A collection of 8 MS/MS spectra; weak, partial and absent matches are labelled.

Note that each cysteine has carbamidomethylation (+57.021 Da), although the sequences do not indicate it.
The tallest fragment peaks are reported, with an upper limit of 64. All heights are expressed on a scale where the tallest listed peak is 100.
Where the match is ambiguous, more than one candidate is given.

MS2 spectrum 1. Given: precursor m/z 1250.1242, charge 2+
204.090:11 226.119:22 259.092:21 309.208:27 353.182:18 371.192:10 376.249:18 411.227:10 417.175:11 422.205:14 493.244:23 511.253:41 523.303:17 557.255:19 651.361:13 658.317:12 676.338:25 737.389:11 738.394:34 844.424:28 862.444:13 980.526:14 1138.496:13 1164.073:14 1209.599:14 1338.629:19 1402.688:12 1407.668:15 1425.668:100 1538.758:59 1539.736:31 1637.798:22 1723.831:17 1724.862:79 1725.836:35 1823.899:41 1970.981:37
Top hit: EIQSAFVSVLSENDELSQDVASK(+4.03), 99%
Precursor mass error: +0.5 ppm
From protein: Proteasome adapter and scaffold protein ECM29 (ECPAS, Q5VYK3)
Taxon: Homo sapiens
Labelled peaks: y13 1425.668, y16 1724.862, y14 1538.758, b5-H2O 511.253, y17 1823.899, y18 1970.981, y7 738.394, b8-H2O 844.424, y3 309.208, b6 676.338, y15 1637.798, y12 1338.629, b3-H2O 353.182, y5 523.303, y13-H2O 1407.668, y9 980.526, y11 1209.599, b8 862.444, y6 651.361, b6-H2O 658.317, b3 371.192

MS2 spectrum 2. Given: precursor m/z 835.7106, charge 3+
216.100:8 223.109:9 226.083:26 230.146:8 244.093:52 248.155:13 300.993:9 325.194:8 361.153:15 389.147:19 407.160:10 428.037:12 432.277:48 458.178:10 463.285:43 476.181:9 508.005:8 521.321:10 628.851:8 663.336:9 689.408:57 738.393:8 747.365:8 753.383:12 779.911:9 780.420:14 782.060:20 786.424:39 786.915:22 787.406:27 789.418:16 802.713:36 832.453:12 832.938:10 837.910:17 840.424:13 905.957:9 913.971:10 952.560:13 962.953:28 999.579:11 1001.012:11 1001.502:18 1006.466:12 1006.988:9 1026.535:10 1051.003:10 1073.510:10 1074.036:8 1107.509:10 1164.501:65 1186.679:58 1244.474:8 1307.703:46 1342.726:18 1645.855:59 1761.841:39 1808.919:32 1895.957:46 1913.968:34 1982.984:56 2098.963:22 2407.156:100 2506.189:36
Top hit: ENYSSYSSFSS(+79.97)PHMK(+4.03)PAPVGSR(+6.02), 85% / ENYSSYSSFS(+79.97)SPHMK(+4.03)PAPVGSR(+6.02), 10%
Precursor mass error: +0.9 ppm
From protein: DBIRD complex subunit ZNF326 (ZNF326, Q5BKZ1)
Taxon: Homo sapiens
Labelled peaks (best match): y11 1186.679, y7 689.408, b2 244.093, y16 1761.841, y18-H3PO4 1913.968, y17++ 962.953, b2-H2O 226.083, y19 2098.963, b3-H2O 389.147, y13-H3PO4 1342.726, y15++ 837.910, y9 952.560, y18++ 1006.466, y19-H3PO4++ 1001.012, b3 407.160, y17-H3PO4++ 913.971, y5 521.321, b4-H2O 476.181, y3 325.194, a2 216.100

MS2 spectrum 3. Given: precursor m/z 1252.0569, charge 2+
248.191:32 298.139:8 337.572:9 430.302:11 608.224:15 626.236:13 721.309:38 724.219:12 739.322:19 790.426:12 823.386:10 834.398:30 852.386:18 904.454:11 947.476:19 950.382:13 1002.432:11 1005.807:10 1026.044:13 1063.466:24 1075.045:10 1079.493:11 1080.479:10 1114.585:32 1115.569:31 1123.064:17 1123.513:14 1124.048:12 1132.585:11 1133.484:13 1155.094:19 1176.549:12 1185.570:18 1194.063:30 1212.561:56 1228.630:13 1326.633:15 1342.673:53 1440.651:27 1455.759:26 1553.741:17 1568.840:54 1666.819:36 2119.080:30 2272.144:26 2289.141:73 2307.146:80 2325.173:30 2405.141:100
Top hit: T(+79.97)SSACHILINNPINACELS(+79.97)PK(+4.03), 65% / TS(+79.97)SACHILINNPINACELS(+79.97)PK(+4.03), 15% / TSS(+79.97)ACHILINNPINACELS(+79.97)PK(+4.03), 10%
From protein: Centriolar coiled-coil protein of 110 kDa (CCP110, O43303)
Taxon: Homo sapiens
Labelled peaks (best match): y10 1212.561, y14-H3PO4 1568.840, y12-H3PO4 1342.673, y14 1666.819, y10-H3PO4 1114.585, y2 248.191, y12 1440.651, y13-H3PO4 1455.759, b9 1063.466, b7-H3PO4 739.322, y13 1553.741, b6-H3PO4 626.236, b8 950.382, y11-H3PO4 1228.630, b6 724.219, y4-H3PO4 430.302, y8-H3PO4 904.454, y8 1002.432

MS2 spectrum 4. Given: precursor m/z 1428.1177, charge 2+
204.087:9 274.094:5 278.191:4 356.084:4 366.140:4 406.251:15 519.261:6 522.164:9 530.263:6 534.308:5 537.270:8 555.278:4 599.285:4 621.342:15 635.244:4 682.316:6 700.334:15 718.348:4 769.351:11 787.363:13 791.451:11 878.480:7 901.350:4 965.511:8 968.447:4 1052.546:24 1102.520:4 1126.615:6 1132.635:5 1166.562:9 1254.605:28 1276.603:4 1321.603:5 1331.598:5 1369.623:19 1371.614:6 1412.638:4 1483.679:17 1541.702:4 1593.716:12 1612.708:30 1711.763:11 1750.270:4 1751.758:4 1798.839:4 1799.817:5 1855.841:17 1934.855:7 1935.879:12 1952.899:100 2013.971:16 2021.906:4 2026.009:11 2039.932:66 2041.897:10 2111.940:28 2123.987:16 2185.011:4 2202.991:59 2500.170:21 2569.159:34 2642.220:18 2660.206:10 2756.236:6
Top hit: DQLRDMHQGSELSRMGVSEAS(+79.97)TGQR, 15% / LLSGDSTGSESSIEGGGPDATSATAGDS(+79.97)SR(+6.02), 15% / LLSGDSTGSESSIEGGGPDATSATAGDSS(+79.97)R(+6.02), 15% / LLS(+79.97)GDSTGSESSIEGGGPDATSATAGDSSR(+6.02), 10%
Labelled peaks (best match): y24-H3PO4 2642.220, y5-H3PO4 530.263, y14-NH3 1541.702

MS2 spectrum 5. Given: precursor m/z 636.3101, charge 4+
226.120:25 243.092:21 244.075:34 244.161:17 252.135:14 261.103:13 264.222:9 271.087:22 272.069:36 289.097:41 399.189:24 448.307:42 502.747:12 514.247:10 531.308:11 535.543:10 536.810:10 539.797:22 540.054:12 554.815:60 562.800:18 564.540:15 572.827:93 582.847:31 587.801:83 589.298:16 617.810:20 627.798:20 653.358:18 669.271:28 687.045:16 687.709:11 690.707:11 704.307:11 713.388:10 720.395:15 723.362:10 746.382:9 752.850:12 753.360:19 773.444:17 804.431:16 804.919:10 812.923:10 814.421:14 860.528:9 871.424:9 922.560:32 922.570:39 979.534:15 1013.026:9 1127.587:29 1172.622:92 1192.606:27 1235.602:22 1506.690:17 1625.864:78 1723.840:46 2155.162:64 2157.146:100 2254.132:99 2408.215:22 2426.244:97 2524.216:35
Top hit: QCPTAEK(+4.03)PEQEHT(+79.97)PNK(+4.03)MPSLK(+4.03), 80%
Labelled peaks: y19 2254.132, y14-H3PO4 1625.864, y14 1723.840, y4 448.307, b2 289.097, b2-NH3 272.069, y8 922.560, b6-H2O 669.271, internal-PTAE 399.189, b2-H2O 271.087, y17-H3PO4++ 979.534, a2 261.103, internal-PTAEK(+4.03) 531.308, b9-H2O++ 514.247, y2 264.222

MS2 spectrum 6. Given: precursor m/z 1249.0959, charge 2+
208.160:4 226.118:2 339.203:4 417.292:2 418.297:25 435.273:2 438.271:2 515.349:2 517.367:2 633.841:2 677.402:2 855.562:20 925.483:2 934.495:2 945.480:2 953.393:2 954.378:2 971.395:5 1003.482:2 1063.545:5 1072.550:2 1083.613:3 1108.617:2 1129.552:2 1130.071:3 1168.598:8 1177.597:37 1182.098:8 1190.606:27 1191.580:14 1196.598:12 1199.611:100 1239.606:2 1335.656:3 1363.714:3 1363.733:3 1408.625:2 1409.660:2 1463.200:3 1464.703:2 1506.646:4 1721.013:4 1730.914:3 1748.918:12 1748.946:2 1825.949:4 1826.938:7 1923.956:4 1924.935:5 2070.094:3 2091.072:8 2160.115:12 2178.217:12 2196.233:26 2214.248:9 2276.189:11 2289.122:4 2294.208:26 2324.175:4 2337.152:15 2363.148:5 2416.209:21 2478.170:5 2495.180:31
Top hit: HTS(+79.97)LNDLSLTRDEQEIEFLR at M+1, 75% / HT(+79.97)SLNDLSLTRDEQEIEFLR at M+1, 10%
From protein: Janus kinase and microtubule-interacting protein 1 (JAKMIP1, Q96N16)
Taxon: Homo sapiens
Labelled peaks (best match): prec-H3PO4++ 1199.611, y14 1748.918, y18-H3PO4 2160.115, y17 2091.072, y8 1063.545, b12-H3PO4 1335.656, y14-H2O 1730.914, b13-H3PO4 1464.703, prec-H2O++ 1239.606, y7 934.495, y3 435.273, y5 677.402, y18++ 1129.552

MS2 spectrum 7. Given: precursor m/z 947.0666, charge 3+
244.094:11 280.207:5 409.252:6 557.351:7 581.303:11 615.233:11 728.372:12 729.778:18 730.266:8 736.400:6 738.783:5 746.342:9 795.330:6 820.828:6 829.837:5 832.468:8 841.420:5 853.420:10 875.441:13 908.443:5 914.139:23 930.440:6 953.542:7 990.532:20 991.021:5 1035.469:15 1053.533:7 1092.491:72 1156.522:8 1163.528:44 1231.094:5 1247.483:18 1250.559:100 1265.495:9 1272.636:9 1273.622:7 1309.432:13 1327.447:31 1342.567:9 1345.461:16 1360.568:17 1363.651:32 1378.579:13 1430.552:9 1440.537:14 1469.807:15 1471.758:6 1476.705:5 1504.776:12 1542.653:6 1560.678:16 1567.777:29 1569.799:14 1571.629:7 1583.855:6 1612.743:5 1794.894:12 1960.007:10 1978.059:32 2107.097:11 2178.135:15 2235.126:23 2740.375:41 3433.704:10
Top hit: ECDR(+6.02)S(+79.97)HSGSSSSLLSAGCFFGDEVR(+6.02), 35% / ECDR(+6.02)SHS(+79.97)GSSSSLLSAGCFFGDEVR(+6.02), 20% / ECDR(+6.02)SHSGS(+79.97)SSSLLSAGCFFGDEVR(+6.02), 15% / ECDR(+6.02)SHSGSS(+79.97)SSLLSAGCFFGDEVR(+6.02), 10%
Labelled peaks (best match): y11 1250.559, y9 1092.491, y10 1163.528, y12 1363.651, b13-H2O++ 729.778, b12-H2O 1345.461, y8 1035.469, b13-H3PO4 1378.579, y7 875.441, y6 728.372, y5 581.303, b12-H3PO4 1265.495, b14-H3PO4++ 746.342, b13-NH3++ 730.266, b14-H2O 1571.629, b14++ 795.330, y3 409.252, y2 280.207, y13 1476.705, b15-H2O++ 829.837, b13++ 738.783

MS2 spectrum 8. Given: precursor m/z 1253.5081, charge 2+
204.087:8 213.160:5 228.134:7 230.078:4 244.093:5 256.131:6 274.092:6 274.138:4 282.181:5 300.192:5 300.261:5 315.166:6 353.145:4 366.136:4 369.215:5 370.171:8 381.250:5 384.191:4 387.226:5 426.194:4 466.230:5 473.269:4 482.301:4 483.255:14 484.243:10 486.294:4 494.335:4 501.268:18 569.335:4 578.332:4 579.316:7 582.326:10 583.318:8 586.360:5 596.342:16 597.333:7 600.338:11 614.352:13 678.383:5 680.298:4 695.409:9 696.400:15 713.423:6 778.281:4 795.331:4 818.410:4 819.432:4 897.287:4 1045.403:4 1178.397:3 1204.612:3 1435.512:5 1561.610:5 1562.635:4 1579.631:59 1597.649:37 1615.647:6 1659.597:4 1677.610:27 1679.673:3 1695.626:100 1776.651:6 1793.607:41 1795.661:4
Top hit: LNSSVLVPYGAES(+79.97)SEDSDEES(+79.97)K(+4.03), 50% / LNSSVLVPYGAESS(+79.97)EDSDEES(+79.97)K(+4.03), 30% / LNSSVLVPYGAES(+79.97)SEDS(+79.97)DEESK(+4.03), 5%
From protein: Ubiquitin carboxyl-terminal hydrolase 42 (USP42, Q9H9J4)
Taxon: Homo sapiens
Labelled peaks (best match): y15-H3PO4 1695.626, y15 1793.607, b5 501.268, b6-H2O 596.342, b7-NH3 696.400, b5-H2O 483.255, b6 614.352, b5-NH3 484.243, b7-H2O 695.409, b2 228.134, b3 315.166, b7 713.423, internal-SSV-H2O 256.131, internal-SVL-H2O 282.181, internal-SVL 300.192, y13-H3PO4 1435.512, internal-VL 213.160, internal-SSVL 387.226, a6 586.360, a5 473.269, y7-H3PO4 795.331, internal-SSV 274.138, b4-H2O 384.191, y6-H3PO4 680.298, y6 778.281, y10-H3PO4 1178.397

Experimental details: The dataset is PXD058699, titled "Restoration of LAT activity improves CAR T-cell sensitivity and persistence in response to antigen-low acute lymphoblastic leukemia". The sample is from Homo sapiens. Proteolysis: trypsin. What were the spectra measured on? Q Exactive HF-X. Fragment peaks have been charge-reduced to 1+ wherever their charge could be determined.